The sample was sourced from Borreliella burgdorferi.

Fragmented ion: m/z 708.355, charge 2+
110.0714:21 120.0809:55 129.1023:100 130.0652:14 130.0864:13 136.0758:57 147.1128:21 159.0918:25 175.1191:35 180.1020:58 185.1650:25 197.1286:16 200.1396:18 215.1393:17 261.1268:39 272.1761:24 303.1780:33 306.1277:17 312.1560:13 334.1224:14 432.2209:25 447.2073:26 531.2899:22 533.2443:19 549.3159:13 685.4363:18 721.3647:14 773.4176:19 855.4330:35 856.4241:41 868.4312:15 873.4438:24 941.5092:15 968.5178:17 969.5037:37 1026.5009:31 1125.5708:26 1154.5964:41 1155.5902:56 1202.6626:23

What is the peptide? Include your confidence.
[Acetyl]-SERQQIAEEQR 90%

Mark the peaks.
175.1191 y(1), 303.1780 y(2), 432.2209 y(3), 855.4330 b(7), 856.4241 y(7)-NH3, 873.4438 y(7)